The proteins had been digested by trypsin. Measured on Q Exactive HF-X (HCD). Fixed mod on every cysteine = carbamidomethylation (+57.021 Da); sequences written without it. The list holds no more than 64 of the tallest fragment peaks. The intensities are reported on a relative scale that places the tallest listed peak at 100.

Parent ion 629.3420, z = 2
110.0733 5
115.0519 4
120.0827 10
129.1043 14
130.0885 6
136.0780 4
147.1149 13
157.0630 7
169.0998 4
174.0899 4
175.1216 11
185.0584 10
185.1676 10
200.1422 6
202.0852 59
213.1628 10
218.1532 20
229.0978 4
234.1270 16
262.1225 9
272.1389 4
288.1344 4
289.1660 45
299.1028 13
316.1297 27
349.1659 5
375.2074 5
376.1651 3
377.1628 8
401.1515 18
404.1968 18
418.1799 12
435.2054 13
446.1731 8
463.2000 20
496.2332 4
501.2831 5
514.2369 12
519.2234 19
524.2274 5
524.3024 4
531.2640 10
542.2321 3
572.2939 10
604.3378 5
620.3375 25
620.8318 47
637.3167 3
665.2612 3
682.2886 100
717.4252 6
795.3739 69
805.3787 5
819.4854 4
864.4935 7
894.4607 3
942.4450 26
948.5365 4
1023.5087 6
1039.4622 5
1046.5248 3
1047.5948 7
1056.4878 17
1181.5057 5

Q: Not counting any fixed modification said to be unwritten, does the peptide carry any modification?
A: No, none to report.

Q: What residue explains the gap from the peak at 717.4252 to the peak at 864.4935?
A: Gap 147.0683: phenylalanine (F), residue mass 147.0684.

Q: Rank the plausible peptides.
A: QGAHFLSVAEAK (near certain)

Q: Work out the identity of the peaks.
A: 110.0733 immonium H, 120.0827 immonium F, 129.1043 y1-H2O, 130.0885 y1-NH3, 147.1149 y1, 200.1422 y2-H2O, 218.1532 y2, 377.1628 b4-NH3, 501.2831 y9++, 524.2274 b5-NH3, 604.3378 y6, 620.3375 parent-H2O++, 620.8318 parent-NH3++, 637.3167 b6-NH3, 717.4252 y7, 864.4935 y8, 894.4607 b9-NH3, 1023.5087 b10-NH3
Looks chimeric with: SNNFIYDDNR/2 at m/z 629.29, with 175.1216 y1, 202.0852 b2, 289.1660 y2, 316.1297 b3, 404.1968 y3, 463.2000 b4, 519.2234 y4, 682.2886 y5, 795.3739 y6, 942.4450 y7, 1056.4878 y8